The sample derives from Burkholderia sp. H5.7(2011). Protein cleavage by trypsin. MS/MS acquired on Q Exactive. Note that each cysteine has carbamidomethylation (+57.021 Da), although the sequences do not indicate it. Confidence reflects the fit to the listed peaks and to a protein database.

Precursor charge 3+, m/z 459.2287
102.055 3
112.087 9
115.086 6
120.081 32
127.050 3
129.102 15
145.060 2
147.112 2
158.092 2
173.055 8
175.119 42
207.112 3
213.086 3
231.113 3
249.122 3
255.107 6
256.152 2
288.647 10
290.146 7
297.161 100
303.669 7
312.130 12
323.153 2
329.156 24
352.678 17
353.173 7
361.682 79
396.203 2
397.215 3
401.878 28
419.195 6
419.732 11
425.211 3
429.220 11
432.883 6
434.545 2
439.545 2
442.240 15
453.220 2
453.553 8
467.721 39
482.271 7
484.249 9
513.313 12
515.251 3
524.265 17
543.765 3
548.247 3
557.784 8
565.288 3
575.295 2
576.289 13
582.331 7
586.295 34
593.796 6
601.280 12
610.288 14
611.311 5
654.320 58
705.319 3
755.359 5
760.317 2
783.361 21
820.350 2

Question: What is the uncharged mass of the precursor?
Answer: It is 1374.664 Da, since (m/z − 1.00728) × 3 gives that value.

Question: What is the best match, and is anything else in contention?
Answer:
#1 GDRLPDEFRDR (confidence 99%)

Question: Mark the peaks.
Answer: 102.055 is Imm-E, 112.087 is Imm-R-NH3, 120.081 is Imm-F, 145.060 is a2, 158.092 is y1-NH3, 173.055 is b2, 175.119 is y1, 213.086 is int. PD, 288.647 is y4-NH3^2, 290.146 is y2, 297.161 is y4^2, 312.130 is b3-NH3, 329.156 is b3, 352.678 is y5-H2O^2, 361.682 is y5^2, 401.878 is y9^3, 419.195 is y6^2, 425.211 is b4-NH3, 429.220 is y3-NH3, 442.240 is b4, 453.220 is prec-H2O^3, 453.553 is prec-NH3^3, 467.721 is y7^2, 482.271 is int. DRLP, 524.265 is y8^2, 543.765 is b9^2, 548.247 is int. DEFR, 576.289 is y4-NH3, 593.796 is y9-NH3^2, 601.280 is b10^2, 654.320 is b6, 783.361 is b7, 820.350 is y6-NH3